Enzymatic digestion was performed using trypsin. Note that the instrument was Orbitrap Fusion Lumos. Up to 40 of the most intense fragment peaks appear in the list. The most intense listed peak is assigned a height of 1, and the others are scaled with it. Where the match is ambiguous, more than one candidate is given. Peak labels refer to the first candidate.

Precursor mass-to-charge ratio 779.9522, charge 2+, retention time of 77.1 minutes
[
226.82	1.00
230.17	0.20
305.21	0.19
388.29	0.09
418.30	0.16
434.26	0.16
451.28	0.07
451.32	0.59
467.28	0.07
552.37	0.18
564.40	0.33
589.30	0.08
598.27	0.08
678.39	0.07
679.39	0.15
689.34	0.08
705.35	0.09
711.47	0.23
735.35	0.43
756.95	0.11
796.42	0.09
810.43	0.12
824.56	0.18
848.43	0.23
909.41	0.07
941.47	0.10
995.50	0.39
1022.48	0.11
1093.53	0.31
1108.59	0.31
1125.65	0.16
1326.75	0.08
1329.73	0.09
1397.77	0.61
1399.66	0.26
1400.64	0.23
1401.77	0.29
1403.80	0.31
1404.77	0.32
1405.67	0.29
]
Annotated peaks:
* 451.32 = y1
* 564.40 = y2
* 711.47 = y3
* 824.56 = y4
* 1125.65 = y7
* 434.26 = b1
* 735.35 = b4
* 848.43 = b5
* 995.50 = b6
* 1108.59 = b7
* 305.21 = whole tag
Best match: [TMTpro]-EGT[Formyl]DLFLK[TMTpro], probability 0.85; another sequence or form, probability 0.15
Modified residues: a TMTpro tag on the N-terminus, formylation on T3 and a TMTpro tag on K8
Molecular formula: C59[13C]14H117N11[15N]4O21
Monoisotopic mass: 1557.8900 Da
Precursor error: -0.1 ppm
Bond coverage: 5 of 7
Precursor neutral mass: 1557.890 Da
Order not shown by the fragments: G2-D4